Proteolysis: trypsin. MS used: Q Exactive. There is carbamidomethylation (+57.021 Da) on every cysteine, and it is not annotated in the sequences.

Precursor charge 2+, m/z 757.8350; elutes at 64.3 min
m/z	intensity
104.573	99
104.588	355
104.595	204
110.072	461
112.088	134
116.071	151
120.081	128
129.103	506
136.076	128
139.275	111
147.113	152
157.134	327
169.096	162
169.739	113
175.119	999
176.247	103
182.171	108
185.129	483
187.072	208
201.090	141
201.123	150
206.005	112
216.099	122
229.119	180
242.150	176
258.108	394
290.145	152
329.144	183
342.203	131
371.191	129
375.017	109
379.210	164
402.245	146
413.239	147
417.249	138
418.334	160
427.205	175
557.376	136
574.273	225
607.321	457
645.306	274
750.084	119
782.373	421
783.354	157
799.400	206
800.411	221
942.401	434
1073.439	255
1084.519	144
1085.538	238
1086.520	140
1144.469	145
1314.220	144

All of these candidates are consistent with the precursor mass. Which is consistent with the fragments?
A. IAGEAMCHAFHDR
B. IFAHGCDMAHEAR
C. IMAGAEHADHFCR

Candidate A, IAGEAMCHAFHDR. Matched b and y ions by option: 12 for A, 1 for B and 2 for C.

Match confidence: 99%
Fragment annotation: 175.119 [y_1]; 290.145 [y_2]; 427.205 [y_3]; 574.273 [y_4]; 645.306 [y_5]; 782.373 [y_6]; 942.401 [y_7]; 1073.439 [y_8]; 1144.469 [y_9]; 185.129 [b_2]; 242.150 [b_3]; 371.191 [b_4]; 157.134 [a_2]; 187.072 [int GE]; 258.108 [int AGE]; 329.144 [int AGEA]; 110.072 [immonium H]; 112.088 [immonium R-NH3]; 120.081 [immonium F]